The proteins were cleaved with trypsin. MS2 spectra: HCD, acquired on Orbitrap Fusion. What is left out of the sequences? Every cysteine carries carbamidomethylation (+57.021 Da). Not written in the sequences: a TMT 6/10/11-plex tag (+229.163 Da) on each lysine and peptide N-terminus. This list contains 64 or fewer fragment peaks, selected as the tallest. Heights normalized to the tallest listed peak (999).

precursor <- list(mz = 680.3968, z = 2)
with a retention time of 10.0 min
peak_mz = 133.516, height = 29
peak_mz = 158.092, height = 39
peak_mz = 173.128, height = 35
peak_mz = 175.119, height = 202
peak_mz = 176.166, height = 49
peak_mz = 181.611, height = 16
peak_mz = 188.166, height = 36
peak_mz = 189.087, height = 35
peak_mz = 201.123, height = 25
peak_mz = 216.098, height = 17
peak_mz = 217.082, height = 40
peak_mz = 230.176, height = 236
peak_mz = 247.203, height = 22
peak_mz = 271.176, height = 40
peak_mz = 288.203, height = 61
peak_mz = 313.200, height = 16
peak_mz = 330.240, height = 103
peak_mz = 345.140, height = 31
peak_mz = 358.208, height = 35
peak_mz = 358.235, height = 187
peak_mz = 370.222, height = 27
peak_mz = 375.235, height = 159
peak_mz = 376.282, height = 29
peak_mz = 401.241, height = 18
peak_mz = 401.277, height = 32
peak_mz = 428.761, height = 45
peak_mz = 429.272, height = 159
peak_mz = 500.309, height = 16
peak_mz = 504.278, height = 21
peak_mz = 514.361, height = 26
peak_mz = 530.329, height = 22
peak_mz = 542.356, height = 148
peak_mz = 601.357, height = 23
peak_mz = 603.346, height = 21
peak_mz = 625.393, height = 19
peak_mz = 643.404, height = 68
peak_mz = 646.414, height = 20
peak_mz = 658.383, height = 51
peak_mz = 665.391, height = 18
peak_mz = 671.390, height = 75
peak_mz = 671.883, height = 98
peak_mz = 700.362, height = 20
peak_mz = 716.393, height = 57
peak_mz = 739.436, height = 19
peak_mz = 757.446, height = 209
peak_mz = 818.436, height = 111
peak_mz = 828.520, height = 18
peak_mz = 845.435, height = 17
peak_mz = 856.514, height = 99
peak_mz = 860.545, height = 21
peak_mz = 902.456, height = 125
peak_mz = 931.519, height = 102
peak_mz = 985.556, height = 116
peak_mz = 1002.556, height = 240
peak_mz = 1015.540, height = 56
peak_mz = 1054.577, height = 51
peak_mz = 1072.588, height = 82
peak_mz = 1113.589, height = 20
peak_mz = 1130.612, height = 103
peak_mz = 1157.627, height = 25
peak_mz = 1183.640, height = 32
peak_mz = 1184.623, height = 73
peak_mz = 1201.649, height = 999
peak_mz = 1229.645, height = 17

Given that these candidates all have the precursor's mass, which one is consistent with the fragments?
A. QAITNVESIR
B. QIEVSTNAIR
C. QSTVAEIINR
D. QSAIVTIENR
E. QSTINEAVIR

Selected: A, QAITNVESIR. Series b and y, matched ions: 16 for A, 5 for B, 4 for C, 3 for D and 5 for E.

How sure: near certain, 99%
What each peak is:
175.119 y(1)
288.203 y(2)
375.235 y(3)
504.278 y(4)
603.346 y(5)
818.436 y(7)
931.519 y(8)
1002.556 y(9)
358.235 b(1)
429.272 b(2)
542.356 b(3)
643.404 b(4)
757.446 b(5)
856.514 b(6)
985.556 b(7)
1072.588 b(8)
158.092 y(1)-17
271.176 y(2)-17
358.208 y(3)-17
700.362 y(6)-17
625.393 b(4)-18
739.436 b(5)-18
1054.577 b(8)-18
330.240 a(1)
401.277 a(2)
514.361 a(3)
828.520 a(6)
671.390 precursor-18^2
671.883 precursor-17^2
173.128 internal SI-28
189.087 internal ES-28
201.123 internal SI
216.098 internal TN
217.082 internal ES